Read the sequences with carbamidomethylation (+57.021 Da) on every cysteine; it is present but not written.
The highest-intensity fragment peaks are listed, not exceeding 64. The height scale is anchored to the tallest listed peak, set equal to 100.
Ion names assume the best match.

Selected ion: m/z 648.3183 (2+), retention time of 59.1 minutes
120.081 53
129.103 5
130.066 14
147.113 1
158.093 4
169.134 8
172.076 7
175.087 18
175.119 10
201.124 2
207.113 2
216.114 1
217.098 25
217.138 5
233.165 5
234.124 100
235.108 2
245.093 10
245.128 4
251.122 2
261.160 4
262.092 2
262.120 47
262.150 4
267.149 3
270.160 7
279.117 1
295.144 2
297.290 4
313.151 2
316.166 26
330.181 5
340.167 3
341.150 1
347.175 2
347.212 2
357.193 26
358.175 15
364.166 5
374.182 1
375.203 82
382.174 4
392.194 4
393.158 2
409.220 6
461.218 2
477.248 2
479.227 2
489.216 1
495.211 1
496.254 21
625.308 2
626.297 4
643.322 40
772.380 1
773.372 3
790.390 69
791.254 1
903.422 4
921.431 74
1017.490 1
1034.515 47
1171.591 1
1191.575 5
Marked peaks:
m/z 175.119: y1 +R
m/z 262.150: y2 +S
m/z 409.220: y3 +F
m/z 496.254: y4 +S
m/z 643.322: y5 +F
m/z 790.390: y6 +F
m/z 921.431: y7 +M
m/z 461.218: y7^2
m/z 1034.515: y8 +L
m/z 262.120: b2 +NF
m/z 375.203: b3 +L
m/z 158.093: y1-17
m/z 245.128: y2-17
m/z 392.194: y3-17
m/z 479.227: y4-17
m/z 625.308: y5-18
m/z 626.297: y5-17
m/z 772.380: y6-18
m/z 903.422: y7-18
m/z 1017.490: y8-17
m/z 245.093: b2-17
m/z 357.193: b3-18
m/z 358.175: b3-17
m/z 489.216: b4-17
m/z 234.124: a2
m/z 347.212: a3
m/z 207.113: int. FS-28
m/z 217.098: int. FS-18
m/z 233.165: int. FL-28
m/z 235.108: int. FS
m/z 251.122: int. MF-28
m/z 261.160: int. FL
m/z 267.149: int. FF-28
m/z 279.117: int. MF
m/z 295.144: int. FF
m/z 364.166: int. FFS-18
m/z 382.174: int. FFS
m/z 120.081: Imm-F
Top hit: NFLMFFSFSR (near certain, 99%)
Theoretical neutral mass: 1294.6169 Da
Mass error: +4.0 ppm
Matched intensity: 84%
Species: Homo sapiens
Measured neutral mass: 1294.622 Da
Order not shown by the fragments: N1-F2

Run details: The sample originates from Homo sapiens. The digesting enzyme was trypsin. Dissociation method: HCD.